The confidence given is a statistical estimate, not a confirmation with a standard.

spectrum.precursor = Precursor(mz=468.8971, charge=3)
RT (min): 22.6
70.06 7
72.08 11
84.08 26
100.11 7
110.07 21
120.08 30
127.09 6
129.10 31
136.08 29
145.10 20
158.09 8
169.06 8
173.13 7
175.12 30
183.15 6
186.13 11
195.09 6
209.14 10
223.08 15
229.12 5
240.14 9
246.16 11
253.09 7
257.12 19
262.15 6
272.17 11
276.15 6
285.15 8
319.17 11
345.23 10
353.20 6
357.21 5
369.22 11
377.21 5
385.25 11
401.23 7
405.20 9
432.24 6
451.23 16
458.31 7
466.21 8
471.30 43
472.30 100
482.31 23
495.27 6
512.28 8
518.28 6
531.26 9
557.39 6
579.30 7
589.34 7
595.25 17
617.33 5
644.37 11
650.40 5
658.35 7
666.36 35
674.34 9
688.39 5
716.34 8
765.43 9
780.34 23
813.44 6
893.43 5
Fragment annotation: y(1) +R at 175.12, y(2) +S at 262.15, y(3) +G at 319.17, y(4) +M(+15.99) at 466.21, y(5) +E at 595.25, y(7) +GQ at 780.34, y(13)++ at 674.34, b(6) at 512.28, y(1)-NH3 at 158.09, b(6)-NH3 at 495.27, a(2) at 129.10, immonium V at 72.08
Candidate peptides: {"GVVNAALGQEM(+15.99)GSR": "secure"}
Modifications: oxidation on M11
Elemental formula: C56H97N19O21S
Protein: Intraflagellar transport protein 56 (IFT56, A0AVF1)
Position in protein: 323-336
Taxon: Homo sapiens
Precursor neutral mass: 1403.669 Da

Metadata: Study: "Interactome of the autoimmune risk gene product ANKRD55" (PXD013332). organism=Homo sapiens. The sample: strain: HEK293; material: cells; genotype: overexpression of FLAG-ANKRD55 isoform 001; extract: total protein extract, FLAG immunoprecipitate; method: nanoLC-MS/MS, LTQ Orbitrap XL, DDA CID. The digesting enzyme was trypsin. Spectra were acquired by CID fragmentation.